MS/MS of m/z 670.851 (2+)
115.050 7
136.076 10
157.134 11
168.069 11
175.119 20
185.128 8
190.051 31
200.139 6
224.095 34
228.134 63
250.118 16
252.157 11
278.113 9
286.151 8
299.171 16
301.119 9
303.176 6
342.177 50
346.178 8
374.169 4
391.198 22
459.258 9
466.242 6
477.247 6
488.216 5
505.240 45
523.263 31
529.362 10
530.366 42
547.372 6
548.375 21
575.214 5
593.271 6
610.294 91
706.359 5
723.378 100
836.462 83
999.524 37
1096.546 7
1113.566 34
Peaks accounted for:
| m/z | ion |
|---|---|
| 115.050 | b1 |
| 136.076 | imm(Y) |
| 175.119 | y1 |
| 200.139 | a2 |
| 228.134 | b2 |
| 250.118 | int NY-28 |
| 278.113 | int NY |
| 286.151 | y2-17 |
| 303.176 | y2 |
| 342.177 | b3 |
| 391.198 | int INY |
| 466.242 | y3 |
| 477.247 | a4 |
| 488.216 | b4-17 |
| 505.240 | b4 |
| 523.263 | y4 |
| 593.271 | y5-17 |
| 610.294 | y5 |
| 723.378 | y6 |
| 836.462 | y7 |
| 999.524 | y8 |
| 1096.546 | y9-17 |
| 1113.566 | y9 |
Sequence: [Carbamyl]-AINYLISGYQR, probability 0.90
Molecular formula: C60H93N17O18 | Matched intensity: 74% | Backbone bonds with an ion: 10 of 10 | Taxon: Mus musculus

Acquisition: The sample analysed here came from Mus musculus. The study asks whether intra-articular senolytic treatment (UBX0101, a p53/MDM2 interaction inhibitor) changes oxidative post-translational modifications (advanced glycation and lipoxidation end products) and protein abundance in knee joint cartilage of young and aged mice with surgically induced osteoarthritis. Young (10 week) and aged (19 month) male mice received anterior cruciate ligament transection and then vehicle or UBX0101 injections, and cartilage proteins were analysed by label-free proteomics. Conditions of this sample: strain: C57BL/6; material: knee joint cartilage; health: osteoarthritis (anterior cruciate ligament transection). The protein sample was treated with trypsin for digestion. Instrument of acquisition: Q Exactive HF.